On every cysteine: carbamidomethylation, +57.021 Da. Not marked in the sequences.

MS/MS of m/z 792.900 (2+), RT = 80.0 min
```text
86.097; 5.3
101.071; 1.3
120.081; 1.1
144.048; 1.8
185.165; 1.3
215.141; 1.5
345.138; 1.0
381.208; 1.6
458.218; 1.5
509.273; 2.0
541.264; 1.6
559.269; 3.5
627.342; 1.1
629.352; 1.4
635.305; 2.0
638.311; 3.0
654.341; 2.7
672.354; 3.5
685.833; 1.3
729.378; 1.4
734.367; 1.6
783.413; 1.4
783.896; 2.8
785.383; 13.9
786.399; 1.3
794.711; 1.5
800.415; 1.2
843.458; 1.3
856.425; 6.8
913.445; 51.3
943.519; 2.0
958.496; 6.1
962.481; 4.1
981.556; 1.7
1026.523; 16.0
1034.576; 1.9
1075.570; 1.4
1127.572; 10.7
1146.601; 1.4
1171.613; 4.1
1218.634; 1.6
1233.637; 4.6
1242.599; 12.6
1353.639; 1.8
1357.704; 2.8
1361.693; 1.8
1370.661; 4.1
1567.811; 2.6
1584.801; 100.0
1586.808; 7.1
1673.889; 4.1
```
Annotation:
86.097  Imm-L/I
101.071  Imm-Q
120.081  Imm-F
215.141  b2
345.138  internal TQD
381.208  y3
458.218  b4
509.273  y4
541.264  b5-H2O
559.269  b5
638.311  y5
654.341  b6-H2O
672.354  b6
685.833  y12^2+
729.378  b7
783.896  parent-H2O^2+
785.383  y6
800.415  b8
856.425  y7
913.445  y8
1026.523  y9
1127.572  y10
1242.599  y11
1353.639  y12-NH3
1370.661  y12
Assignment: LTQDTLGAFEQSFK
Certainty: 99%
PTMs: none; Elemental formula: C71H109N17O24; Intensity explained: 49%; Precursor neutral mass: 1583.785 Da; Order not fixed by the main ion series: L1-T2, S12-K14

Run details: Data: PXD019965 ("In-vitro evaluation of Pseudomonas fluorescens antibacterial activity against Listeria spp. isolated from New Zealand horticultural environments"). Sample organism: Pseudomonas fluorescens. Experimental condition: material: cells; medium: BHI broth; time: 24 h growth; extract: whole-cell lysate, tryptic digest. Digestion of the proteins employed trypsin. Instrument | TripleTOF 6600.